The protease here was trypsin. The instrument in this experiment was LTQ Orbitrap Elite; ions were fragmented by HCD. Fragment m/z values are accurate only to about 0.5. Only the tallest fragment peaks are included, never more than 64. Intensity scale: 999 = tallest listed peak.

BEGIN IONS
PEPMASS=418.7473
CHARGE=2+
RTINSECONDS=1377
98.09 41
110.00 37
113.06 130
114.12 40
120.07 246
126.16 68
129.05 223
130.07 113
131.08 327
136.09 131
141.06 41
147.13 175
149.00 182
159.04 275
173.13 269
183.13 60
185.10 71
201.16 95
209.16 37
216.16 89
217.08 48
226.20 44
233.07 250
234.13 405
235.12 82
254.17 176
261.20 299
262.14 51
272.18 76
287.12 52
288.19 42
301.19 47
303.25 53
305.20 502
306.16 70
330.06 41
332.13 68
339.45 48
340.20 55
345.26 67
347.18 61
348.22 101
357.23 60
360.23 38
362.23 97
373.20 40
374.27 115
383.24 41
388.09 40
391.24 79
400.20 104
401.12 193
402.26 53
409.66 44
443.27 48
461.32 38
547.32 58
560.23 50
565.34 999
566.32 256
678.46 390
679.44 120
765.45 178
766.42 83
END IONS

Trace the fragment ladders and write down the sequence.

The precursor has m/z 418.7473 and charge 2+, which gives a neutral mass of 835.480 Da.

With water plus a proton (19.018) as the starting point, the y ladder from the C-terminus reads:
y1 147.13: +128.11 = K/Q
y2 234.13: +87.00 = S
y3 305.20: +71.07 = A
y5 565.34: +260.14 = a gap (could be E + M, or F + L/I, or L/I + M(+15.99), or P + Y, in either order)
y6 678.46: +113.12 = L/I
y7 765.45: +86.99 = S
From the final y ion to the full peptide (MH+): 71.04 = A

b series, N-terminal end first, starting from the mass of a proton (1.007):
b2 159.04: +158.03 = a gap (could be A + S, or G + T, in either order)
b3 272.18: +113.14 = L/I

Together the steps give ASL{260.14}AS(K/Q), with each open stretch written as its mass. I and L are not distinguished.

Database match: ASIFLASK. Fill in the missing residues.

FL weighs 260.152, for the gap of 260.14.
The whole peptide comes to 835.480 Da, against 835.480 measured.

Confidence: secure
Marked peaks:
imm(F) 120.07
y1-H2O 129.05
a2 131.08
b2-H2O 141.06
y1 147.13
b2 159.04
y2-H2O 216.16
y2 234.13
b3-H2O 254.17
b3 272.18
y3-H2O 287.12
y3 305.20
y7-H2O++ 374.27
y7++ 383.24
a4 391.24
y5-H2O 547.32
y5 565.34
y5 iso1 566.32
y6 678.46
y6 iso1 679.44
y7 765.45
y7 iso1 766.42